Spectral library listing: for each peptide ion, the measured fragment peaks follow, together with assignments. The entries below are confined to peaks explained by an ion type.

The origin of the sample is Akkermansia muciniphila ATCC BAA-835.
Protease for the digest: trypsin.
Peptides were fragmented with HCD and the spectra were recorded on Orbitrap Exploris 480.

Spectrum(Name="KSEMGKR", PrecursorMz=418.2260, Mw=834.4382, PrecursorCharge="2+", msms=[(101.11, 27, "a1"), (112.09, 81, "immonium R-NH3"), (158.09, 192, "y1-NH3"), (175.12, 1000, "y1"), (303.22, 32, "y2"), (354.19, 23, "y6^2"), (360.24, 42, "y3"), (409.22, 69, "prec-H2O^2"), (409.71, 123, "prec-NH3^2"), (491.28, 68, "y4"), (620.31, 144, "y5"), (661.33, 26, "b6"), (689.34, 29, "y6-H2O"), (690.33, 24, "y6-NH3"), (707.35, 491, "y6")])
Estimated confidence: secure